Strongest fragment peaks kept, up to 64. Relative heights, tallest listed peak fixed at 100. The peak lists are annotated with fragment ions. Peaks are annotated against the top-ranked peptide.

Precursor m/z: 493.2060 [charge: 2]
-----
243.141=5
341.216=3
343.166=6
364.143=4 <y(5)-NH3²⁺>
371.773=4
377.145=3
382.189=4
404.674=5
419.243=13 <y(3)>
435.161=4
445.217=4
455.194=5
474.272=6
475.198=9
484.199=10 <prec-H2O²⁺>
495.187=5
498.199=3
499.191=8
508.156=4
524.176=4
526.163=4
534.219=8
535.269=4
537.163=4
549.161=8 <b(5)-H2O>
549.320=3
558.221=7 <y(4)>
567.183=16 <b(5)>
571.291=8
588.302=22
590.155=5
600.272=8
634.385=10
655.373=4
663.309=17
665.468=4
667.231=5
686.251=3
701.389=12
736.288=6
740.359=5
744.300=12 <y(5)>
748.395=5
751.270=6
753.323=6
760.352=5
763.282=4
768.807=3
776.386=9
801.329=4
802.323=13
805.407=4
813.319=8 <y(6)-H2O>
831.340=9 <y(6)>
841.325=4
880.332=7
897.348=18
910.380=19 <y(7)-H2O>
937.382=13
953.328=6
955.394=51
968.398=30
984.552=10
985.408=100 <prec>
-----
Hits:
- GPSWDPFR, carrying an aluminium ion in place of three protons (+23.958 Da) at an undetermined site (0.90)

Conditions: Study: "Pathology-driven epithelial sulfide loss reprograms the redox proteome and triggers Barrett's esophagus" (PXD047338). Organism: Homo sapiens. Recorded for this sample: material: esophageal biopsy. Digest: trypsin. The peptides were measured on timsTOF Pro 2.